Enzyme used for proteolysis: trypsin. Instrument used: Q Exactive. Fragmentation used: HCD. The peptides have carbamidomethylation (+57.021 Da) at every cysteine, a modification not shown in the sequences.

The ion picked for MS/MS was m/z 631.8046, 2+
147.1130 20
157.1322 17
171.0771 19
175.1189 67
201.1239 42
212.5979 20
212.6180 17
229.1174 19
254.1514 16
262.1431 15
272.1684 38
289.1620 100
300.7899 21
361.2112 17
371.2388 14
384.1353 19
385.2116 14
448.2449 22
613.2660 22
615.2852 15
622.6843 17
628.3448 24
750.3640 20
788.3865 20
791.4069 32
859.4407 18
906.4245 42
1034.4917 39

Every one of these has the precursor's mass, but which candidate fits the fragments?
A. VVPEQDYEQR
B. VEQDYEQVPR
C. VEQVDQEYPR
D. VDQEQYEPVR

VEQDYEQVPR, labeled B.

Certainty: 0.99
Annotation: [(175.12, "y1"), (272.17, "y2"), (371.24, "y3"), (628.34, "y5"), (791.41, "y6"), (906.42, "y7"), (1034.49, "y8"), (229.12, "b2"), (201.12, "a2")]